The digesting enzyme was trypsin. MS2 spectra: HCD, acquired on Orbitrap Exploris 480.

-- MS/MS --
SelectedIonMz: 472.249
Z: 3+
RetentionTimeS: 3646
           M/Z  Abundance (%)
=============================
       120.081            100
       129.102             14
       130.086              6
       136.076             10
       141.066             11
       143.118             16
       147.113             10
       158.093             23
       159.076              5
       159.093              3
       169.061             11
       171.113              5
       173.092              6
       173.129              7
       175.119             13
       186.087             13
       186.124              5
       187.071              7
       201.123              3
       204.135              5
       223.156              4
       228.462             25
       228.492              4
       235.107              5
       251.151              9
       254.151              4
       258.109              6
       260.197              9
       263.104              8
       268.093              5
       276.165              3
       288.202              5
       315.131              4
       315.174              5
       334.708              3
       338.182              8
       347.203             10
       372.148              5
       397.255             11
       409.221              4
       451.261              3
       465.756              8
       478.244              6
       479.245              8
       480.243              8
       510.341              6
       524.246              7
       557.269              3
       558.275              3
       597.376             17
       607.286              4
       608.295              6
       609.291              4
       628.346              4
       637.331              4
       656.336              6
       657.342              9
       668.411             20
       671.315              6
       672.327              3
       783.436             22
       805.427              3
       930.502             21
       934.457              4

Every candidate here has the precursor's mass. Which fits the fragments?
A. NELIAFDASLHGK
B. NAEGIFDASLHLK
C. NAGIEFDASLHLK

Answer: B (NAEGIFDASLHLK). Count the b and y ions that match: 2 for A, 13 for B and 11 for C.

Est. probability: 0.99
Explained peaks: imm F 120.081, y1-H2O 129.102, y1-NH3 130.086, AS-H2O internal 141.066, GI-CO internal 143.118, y1 147.113, a2 158.093, AS internal 159.076, b2-NH3 169.061, GI internal 171.113, SL-CO internal 173.129, b2 186.087, EG internal 187.071, SL internal 201.123, LH-CO internal 223.156, FD-CO internal 235.107, LH internal 251.151, AEG internal 258.109, y2 260.197, FD internal 263.104, b3 315.131, y6++ 334.708, SLH internal 338.182, b4 372.148, y3 397.255, ASLH internal 409.221, y8++ 465.756, y4 510.341, y5 597.376, y6 668.411, y7 783.436, y8 930.502